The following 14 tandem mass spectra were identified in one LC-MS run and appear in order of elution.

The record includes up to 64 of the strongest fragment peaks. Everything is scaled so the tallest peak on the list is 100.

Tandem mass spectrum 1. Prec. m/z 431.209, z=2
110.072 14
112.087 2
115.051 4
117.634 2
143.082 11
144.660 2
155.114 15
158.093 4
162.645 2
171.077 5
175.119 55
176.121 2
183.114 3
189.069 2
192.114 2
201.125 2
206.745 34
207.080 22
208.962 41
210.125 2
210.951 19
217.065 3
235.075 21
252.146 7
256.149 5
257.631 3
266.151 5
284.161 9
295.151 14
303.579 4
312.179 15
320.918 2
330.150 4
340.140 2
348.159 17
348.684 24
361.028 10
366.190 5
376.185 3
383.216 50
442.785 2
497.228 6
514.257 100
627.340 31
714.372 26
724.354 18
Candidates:
- M[+15.9949]SIMAHR: almost certain
Formula: C34H60N12O10S2
What each peak is: 175.119 (y1) | 312.179 (y2) | 383.216 (y3) | 514.257 (y4) | 257.631 (y4²⁺) | 627.340 (y5) | 714.372 (y6) | 235.075 (b2) | 348.159 (b3) | 158.093 (y1-NH3) | 295.151 (y2-NH3) | 366.190 (y3-NH3) | 497.228 (y4-NH3) | 348.684 (y6-H2O²⁺) | 171.077 (b2-CH4SO) | 217.065 (b2-H2O) | 284.161 (b3-CH4SO) | 330.150 (b3-H2O) | 207.080 (a2) | 183.114 (SI-H2O internal) | 201.125 (SI internal) | 110.072 (imm(H)) | 112.087 (imm(R-NH3)) | 176.121 (y1 iso1)

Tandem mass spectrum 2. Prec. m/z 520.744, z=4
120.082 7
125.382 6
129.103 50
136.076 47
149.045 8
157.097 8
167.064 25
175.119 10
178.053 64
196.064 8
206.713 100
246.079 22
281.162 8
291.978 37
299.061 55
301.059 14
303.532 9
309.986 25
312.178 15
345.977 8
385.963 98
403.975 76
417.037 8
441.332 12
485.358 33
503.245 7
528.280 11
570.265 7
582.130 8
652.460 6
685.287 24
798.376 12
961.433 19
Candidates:
- KNPSTPM[+15.9949]M[+15.9949]TVYLDEEHR: highly likely
Formula: C87H138N24O31S2
What each peak is: 175.119 (y1) | 312.178 (y2) | 570.265 (y4) | 685.287 (y5) | 798.376 (y6) | 961.433 (y7) | 528.280 (b5) | 136.076 (imm(Y))

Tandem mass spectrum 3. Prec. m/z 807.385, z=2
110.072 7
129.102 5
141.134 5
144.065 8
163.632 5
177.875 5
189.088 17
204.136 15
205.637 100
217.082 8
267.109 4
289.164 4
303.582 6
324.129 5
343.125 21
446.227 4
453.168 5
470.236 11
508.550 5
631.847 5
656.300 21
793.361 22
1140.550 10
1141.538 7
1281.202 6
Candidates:
- DTSGLTFVHGEHEGK: highly likely
Formula: C69H104N20O25
What each peak is: 204.136 (y2) | 470.236 (y4) | 656.300 (y6) | 793.361 (y7) | 1140.550 (y10) | 217.082 (b2) | 129.102 (y1-H2O) | 343.125 (b4-H2O) | 189.088 (a2) | 267.109 (EH internal) | 324.129 (HGE internal) | 110.072 (imm(H))

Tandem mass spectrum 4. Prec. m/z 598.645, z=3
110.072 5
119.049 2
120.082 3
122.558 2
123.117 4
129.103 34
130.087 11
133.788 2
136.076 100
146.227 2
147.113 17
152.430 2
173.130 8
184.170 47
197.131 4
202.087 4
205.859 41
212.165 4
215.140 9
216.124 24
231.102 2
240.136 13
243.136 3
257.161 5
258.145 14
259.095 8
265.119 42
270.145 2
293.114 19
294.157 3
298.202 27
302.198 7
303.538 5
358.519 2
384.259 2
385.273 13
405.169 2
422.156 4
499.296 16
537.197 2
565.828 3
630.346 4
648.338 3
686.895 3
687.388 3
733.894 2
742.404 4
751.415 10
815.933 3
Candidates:
- YEEIEKEKEDLLQK: highly likely
Formula: C79H128N18O29
What each peak is: 147.113 (y1) | 565.828 (y9²⁺) | 630.346 (y10²⁺) | 686.895 (y11²⁺) | 751.415 (y12²⁺) | 815.933 (y13²⁺) | 293.114 (b2) | 422.156 (b3) | 129.103 (y1-H2O) | 130.087 (y1-NH3) | 257.161 (y2-H2O) | 258.145 (y2-NH3) | 742.404 (y12-H2O²⁺) | 265.119 (a2) | 215.140 (EI-CO internal) | 243.136 (EI internal) | 259.095 (EE internal) | 136.076 (imm(Y))

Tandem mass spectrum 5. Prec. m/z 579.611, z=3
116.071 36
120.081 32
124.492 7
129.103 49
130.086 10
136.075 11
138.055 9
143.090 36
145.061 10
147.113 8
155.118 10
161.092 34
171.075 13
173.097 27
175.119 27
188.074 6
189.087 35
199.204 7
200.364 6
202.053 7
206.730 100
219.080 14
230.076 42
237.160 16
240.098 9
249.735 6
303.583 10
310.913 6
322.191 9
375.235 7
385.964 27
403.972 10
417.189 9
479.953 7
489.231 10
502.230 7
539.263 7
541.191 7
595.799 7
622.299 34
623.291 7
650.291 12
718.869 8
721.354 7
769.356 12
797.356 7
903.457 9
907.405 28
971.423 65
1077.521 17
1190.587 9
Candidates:
- DGGVAM[+15.9949]IGIGESDSEKR: highly likely
Formula: C69H117N21O29S
What each peak is: 175.119 (y1) | 721.354 (y6) | 907.405 (y8) | 1077.521 (y10) | 539.263 (y10²⁺) | 1190.587 (y11) | 595.799 (y11²⁺) | 230.076 (b3) | 417.189 (y7-NH3²⁺) | 502.230 (y9-NH3²⁺) | 145.061 (a2)

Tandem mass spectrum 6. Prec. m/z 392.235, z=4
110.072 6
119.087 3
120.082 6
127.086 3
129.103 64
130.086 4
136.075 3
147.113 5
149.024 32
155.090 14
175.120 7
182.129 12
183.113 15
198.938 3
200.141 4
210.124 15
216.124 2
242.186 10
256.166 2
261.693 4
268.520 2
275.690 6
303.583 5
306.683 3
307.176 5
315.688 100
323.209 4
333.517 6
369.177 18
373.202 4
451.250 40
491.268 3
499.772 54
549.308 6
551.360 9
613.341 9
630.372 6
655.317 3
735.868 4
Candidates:
- QVLKVPGVDPTRTR: highly likely
Formula: C68H120N22O20
What each peak is: 175.120 (y1) | 630.372 (y5) | 315.688 (y5²⁺) | 373.202 (y6²⁺) | 451.250 (y8²⁺) | 499.772 (y9²⁺) | 333.517 (y9³⁺) | 549.308 (y10²⁺) | 613.341 (y5-NH3) | 306.683 (y5-H2O²⁺) | 307.176 (y5-NH3²⁺) | 491.268 (y9-NH3²⁺) | 210.124 (b2-H2O) | 323.209 (b3-H2O) | 551.360 (b5-NH3) | 275.690 (b5-H2O²⁺) | 200.141 (a2) | 242.186 (LK internal) | 369.177 (PGVD internal)

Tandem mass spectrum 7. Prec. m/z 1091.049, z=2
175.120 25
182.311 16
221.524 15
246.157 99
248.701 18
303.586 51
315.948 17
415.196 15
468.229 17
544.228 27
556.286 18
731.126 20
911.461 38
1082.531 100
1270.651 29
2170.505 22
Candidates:
- REEEVKAGIEEPLYYEAR: highly likely
Formula: C96H149N25O33
What each peak is: 175.120 (y1) | 246.157 (y2) | 911.461 (y7) | 415.196 (b3) | 544.228 (b4) | 1270.651 (b11) | 1082.531 (precursor-NH3²⁺)

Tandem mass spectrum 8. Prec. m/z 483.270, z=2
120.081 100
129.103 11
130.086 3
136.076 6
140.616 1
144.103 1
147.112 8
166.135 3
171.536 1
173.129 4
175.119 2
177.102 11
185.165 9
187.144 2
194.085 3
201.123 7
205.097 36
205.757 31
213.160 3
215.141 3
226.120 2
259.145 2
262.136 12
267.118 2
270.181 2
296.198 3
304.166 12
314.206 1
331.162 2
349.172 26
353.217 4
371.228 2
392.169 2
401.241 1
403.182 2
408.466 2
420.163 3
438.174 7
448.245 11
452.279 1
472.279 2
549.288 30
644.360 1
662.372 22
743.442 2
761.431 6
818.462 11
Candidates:
- FGVITVSDK: almost certain
Formula: C44H72N10O14
What each peak is: 147.112 (y1) | 349.172 (y3) | 448.245 (y4) | 549.288 (y5) | 662.372 (y6) | 818.462 (y8) | 205.097 (b2) | 304.166 (b3) | 129.103 (y1-H2O) | 130.086 (y1-NH3) | 331.162 (y3-H2O) | 644.360 (y6-H2O) | 177.102 (a2) | 173.129 (TV-CO internal) | 185.165 (VI-CO internal) | 187.144 (IT-CO internal) | 201.123 (TV internal) | 213.160 (VI internal) | 215.141 (IT internal) | 270.181 (GVI internal) | 296.198 (VIT-H2O internal) | 314.206 (VIT internal) | 371.228 (GVIT internal) | 401.241 (ITVS internal) | 403.182 (TVSD internal) | 120.081 (imm(F))

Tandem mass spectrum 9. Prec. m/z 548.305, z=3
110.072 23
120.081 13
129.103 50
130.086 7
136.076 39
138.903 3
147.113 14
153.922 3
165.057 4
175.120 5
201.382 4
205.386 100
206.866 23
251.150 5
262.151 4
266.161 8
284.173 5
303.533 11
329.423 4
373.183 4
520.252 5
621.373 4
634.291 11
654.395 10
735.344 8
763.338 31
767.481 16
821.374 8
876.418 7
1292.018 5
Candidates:
- RSEFNEIIKEIHK: almost certain
Formula: C73H119N21O22
What each peak is: 147.113 (y1) | 284.173 (y2) | 654.395 (y5) | 767.481 (y6) | 373.183 (b3) | 520.252 (b4) | 634.291 (b5) | 763.338 (b6) | 876.418 (b7) | 129.103 (y1-H2O) | 130.086 (y1-NH3) | 266.161 (y2-H2O) | 735.344 (a6) | 110.072 (imm(H)) | 120.081 (imm(F))

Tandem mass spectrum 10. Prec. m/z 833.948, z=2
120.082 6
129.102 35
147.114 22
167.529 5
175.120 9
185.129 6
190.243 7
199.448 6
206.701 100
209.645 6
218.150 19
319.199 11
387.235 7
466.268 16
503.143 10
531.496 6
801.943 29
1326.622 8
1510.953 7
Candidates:
- LAM[+15.9949]ELSGRDVIFTAK: highly likely
Formula: C73H123N19O23S
What each peak is: 147.114 (y1) | 218.150 (y2) | 319.199 (y3) | 466.268 (y4) | 185.129 (b2) | 129.102 (y1-H2O) | 120.082 (imm(F))

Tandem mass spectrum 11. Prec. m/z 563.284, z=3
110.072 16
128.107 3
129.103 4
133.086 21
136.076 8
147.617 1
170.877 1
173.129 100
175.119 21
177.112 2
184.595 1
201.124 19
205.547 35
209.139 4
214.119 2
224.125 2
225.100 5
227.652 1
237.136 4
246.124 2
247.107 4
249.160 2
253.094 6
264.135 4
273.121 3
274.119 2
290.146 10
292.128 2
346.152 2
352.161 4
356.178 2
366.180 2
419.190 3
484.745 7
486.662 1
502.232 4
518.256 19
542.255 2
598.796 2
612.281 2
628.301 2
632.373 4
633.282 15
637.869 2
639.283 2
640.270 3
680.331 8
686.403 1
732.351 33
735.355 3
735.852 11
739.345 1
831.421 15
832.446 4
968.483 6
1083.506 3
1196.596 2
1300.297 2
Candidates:
- SLQYLDHVVDVEDR: almost certain
Formula: C73H114N20O26
What each peak is: 175.119 (y1) | 290.146 (y2) | 419.190 (y3) | 518.256 (y4) | 633.282 (y5) | 732.351 (y6) | 831.421 (y7) | 968.483 (y8) | 484.745 (y8²⁺) | 1083.506 (y9) | 542.255 (y9²⁺) | 1196.596 (y10) | 598.796 (y10²⁺) | 680.331 (y11²⁺) | 201.124 (b2) | 273.121 (y2-NH3) | 735.355 (y12-H2O²⁺) | 735.852 (y12-NH3²⁺) | 173.129 (a2) | 209.139 (HV-CO internal) | 225.100 (DH-CO internal) | 237.136 (HV internal) | 253.094 (DH internal) | 264.135 (QY-CO internal) | 292.128 (QY internal) | 352.161 (DHV internal) | 366.180 (LDH internal) | 110.072 (imm(H)) | 136.076 (imm(Y))

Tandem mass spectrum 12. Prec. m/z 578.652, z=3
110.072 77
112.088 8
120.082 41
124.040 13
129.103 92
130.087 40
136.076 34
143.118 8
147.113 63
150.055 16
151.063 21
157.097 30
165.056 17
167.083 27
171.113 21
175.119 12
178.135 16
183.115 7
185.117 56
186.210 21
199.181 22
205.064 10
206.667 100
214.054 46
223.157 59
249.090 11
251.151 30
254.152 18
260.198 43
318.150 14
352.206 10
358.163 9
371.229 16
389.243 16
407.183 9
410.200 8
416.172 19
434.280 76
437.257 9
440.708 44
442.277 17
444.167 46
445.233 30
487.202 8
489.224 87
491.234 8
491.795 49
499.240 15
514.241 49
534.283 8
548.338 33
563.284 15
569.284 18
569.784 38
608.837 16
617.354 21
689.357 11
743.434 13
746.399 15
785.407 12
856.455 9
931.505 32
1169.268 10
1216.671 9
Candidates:
- TM[+15.9949]GLVTALGKDEIELK: highly likely
Formula: C75H132N18O26S
What each peak is: 147.113 (y1) | 260.198 (y2) | 389.243 (y3) | 746.399 (y6) | 931.505 (y8) | 1216.671 (y11) | 608.837 (y11²⁺) | 743.434 (y14²⁺) | 249.090 (b2) | 129.103 (y1-H2O) | 130.087 (y1-NH3) | 371.229 (y3-H2O) | 785.407 (b8-H2O)

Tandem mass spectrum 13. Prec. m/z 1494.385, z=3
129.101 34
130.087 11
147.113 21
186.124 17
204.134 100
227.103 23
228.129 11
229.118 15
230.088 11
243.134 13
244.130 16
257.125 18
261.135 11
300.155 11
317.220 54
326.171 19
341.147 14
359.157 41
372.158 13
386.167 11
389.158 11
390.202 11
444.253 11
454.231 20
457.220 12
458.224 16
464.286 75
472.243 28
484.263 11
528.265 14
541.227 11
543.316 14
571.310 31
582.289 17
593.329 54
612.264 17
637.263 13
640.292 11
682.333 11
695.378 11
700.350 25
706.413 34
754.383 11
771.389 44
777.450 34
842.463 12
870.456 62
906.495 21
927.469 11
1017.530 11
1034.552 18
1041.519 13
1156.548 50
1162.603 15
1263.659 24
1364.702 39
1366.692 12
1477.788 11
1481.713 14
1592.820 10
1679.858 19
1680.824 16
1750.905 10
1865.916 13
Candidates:
- DKDIVEAVGNDPEVQQIM[+15.9949]FDNLEDASDITTQQEALEFIGK: almost certain
Formula: C192H302N48O73S
What each peak is: 147.113 (y1) | 204.134 (y2) | 317.220 (y3) | 464.286 (y4) | 593.329 (y5) | 706.413 (y6) | 777.450 (y7) | 906.495 (y8) | 1034.552 (y9) | 1162.603 (y10) | 1263.659 (y11) | 1364.702 (y12) | 1477.788 (y13) | 1592.820 (y14) | 1679.858 (y15) | 1865.916 (y17) | 244.130 (b2) | 359.157 (b3) | 472.243 (b4) | 571.310 (b5) | 700.350 (b6) | 771.389 (b7) | 870.456 (b8) | 1041.519 (b10) | 1156.548 (b11) | 1481.713 (b14) | 129.101 (y1-H2O) | 130.087 (y1-NH3) | 186.124 (y2-H2O) | 1017.530 (y9-NH3) | 227.103 (b2-NH3) | 341.147 (b3-H2O) | 454.231 (b4-H2O) | 543.316 (a5) | 842.463 (a8) | 229.118 (DI internal) | 243.134 (LE internal) | 257.125 (QQ internal) | 300.155 (VEA internal) | 326.171 (PEV internal) | 386.167 (QQE internal) | 390.202 (LEF internal) | 582.289 (PEVQQ internal) | 695.378 (PEVQQI internal)

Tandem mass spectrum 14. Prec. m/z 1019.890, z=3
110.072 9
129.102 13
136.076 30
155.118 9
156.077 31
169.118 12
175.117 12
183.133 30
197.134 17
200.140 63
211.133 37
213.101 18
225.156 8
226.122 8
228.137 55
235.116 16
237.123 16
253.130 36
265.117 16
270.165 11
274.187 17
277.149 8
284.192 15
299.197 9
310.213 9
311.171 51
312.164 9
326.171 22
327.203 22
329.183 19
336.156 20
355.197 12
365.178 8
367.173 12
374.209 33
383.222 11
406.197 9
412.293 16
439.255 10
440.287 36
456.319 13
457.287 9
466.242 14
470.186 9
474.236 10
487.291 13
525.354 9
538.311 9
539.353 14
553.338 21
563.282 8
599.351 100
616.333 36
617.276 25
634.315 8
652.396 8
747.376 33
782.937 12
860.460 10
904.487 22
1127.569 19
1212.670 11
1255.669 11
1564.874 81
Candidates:
- NLTYAAPLYLEMIPVIKGVEQDPVEVR: highly likely
Formula: C140H225N33O41S
What each peak is: 175.117 (y1) | 274.187 (y2) | 599.351 (y5) | 1127.569 (y10) | 1255.669 (y11) | 1564.874 (y14) | 782.937 (y14²⁺) | 1212.670 (y21²⁺) | 228.137 (b2) | 329.183 (b3) | 563.282 (b5) | 634.315 (b6) | 311.171 (b3-H2O) | 474.236 (b4-H2O) | 200.140 (a2) | 310.213 (IPV internal) | 326.171 (PVE internal) | 336.156 (TYA internal) | 374.209 (PLY internal) | 406.197 (YLE internal) | 470.186 (EQDP internal) | 487.291 (PLYL internal) | 616.333 (PLYLE internal) | 747.376 (PLYLEM internal) | 136.076 (imm(Y))

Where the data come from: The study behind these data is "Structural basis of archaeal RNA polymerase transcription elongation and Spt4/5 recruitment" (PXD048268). The biological material was derived from Pyrococcus furiosus. Sample details: material: His-tag affinity eluate from cell lysate; genotype: His-tagged rpoD (RNA polymerase subunit D); treatment: pulldown bait: His-tagged RNA polymerase; time: 12 hours growth; medium: half-strength SME with yeast extract, peptone, pyruvate; setting: 95 °C, anaerobic. Cleaved with trypsin. MS used: Q Exactive HF.